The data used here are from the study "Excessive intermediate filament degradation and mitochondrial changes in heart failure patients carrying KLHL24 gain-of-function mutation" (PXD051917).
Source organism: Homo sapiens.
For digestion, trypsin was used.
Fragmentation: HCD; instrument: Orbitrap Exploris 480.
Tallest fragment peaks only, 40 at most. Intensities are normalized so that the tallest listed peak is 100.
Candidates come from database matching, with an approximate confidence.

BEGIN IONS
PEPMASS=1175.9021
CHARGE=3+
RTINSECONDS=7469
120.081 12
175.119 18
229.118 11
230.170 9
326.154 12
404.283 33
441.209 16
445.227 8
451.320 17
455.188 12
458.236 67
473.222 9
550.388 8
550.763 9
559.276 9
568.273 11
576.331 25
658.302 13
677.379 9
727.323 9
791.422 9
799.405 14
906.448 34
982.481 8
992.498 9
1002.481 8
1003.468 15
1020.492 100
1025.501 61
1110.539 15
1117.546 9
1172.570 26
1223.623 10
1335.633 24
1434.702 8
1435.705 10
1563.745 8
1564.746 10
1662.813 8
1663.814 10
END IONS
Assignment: (tmtpro)-VGDTNDNPPMFGQSVVEVYFPENNIPGER, probability 99%
Modifications: a TMTpro tag on the N-terminus | Calculated monoisotopic mass: 3524.6843 Da | Explained intensity: 86% | Cleavages seen: 16 of 28 | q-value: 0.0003 | Source protein: Protocadherin-7 (PCDH7, O60245) | Protein positions: 525-553 | Observed mass: 3524.684 Da | Residues whose order the peaks leave open: G2-D3, P9-V15, P21-E22, N23-I25, P26-E28
Peaks accounted for: 120.08 is imm(F) | 175.12 is y1 | 229.12 is int VE | 326.15 is int PPM | 404.28 is b1 | 441.21 is y4-NH3 | 455.19 is int PENN | 458.24 is y4 | 473.22 is int PPMF | 568.27 is int PENNI | 576.33 is b3 | 658.30 is int PPMFGQ | 677.38 is b4 | 791.42 is b5 | 799.41 is y7 | 906.45 is b6 | 992.50 is a7 | 1002.48 is b7-H2O | 1003.47 is b7-NH3 | 1020.49 is b7 | 1025.50 is y9 | 1117.55 is b8 | 1172.57 is y10 | 1335.63 is y11 | 1434.70 is y12 | 1435.71 is y12+i | 1563.75 is y13 | 1564.75 is y13+i | 1662.81 is y14 | 1663.81 is y14+i